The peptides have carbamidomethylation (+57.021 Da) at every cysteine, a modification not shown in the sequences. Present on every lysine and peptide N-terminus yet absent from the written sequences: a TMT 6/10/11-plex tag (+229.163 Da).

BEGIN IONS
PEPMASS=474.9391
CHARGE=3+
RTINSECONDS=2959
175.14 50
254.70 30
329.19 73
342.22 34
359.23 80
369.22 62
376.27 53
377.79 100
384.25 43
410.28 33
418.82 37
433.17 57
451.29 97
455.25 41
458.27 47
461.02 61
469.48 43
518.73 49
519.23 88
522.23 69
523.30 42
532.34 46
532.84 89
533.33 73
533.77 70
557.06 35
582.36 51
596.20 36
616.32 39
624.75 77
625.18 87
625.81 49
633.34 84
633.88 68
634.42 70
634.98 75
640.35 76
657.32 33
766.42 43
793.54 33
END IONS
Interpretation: RTLGPFYPSR - high
Molecular formula: C63[13C]4H104N17[15N]O16 | Monoisotopic mass: 1421.7982 Da | Share of listed intensity explained: 32% | Cleavages seen: 6 of 9 | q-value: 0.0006 | Order taken from the database: T2-G4, P8-S9
Peaks accounted for:
175.14 y1
359.23 y3
522.23 y4
766.42 y6
519.23 y9^2
657.32 b4
377.79 b5^2
451.29 b6^2
532.84 b7^2
625.18 b9^2

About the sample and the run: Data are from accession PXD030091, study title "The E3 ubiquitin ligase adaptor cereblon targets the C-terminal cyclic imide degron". Organisms in this study: Homo sapiens and Bos taurus. Conditions of this sample: material: eye lens; extract: tryptic peptides, high-pH reversed-phase fraction; fraction: 4. The protein sample was treated with trypsin for digestion. Instrument = Orbitrap Fusion Lumos; fragmentation = CID. Expect fragment mass errors of up to 0.5 m/z.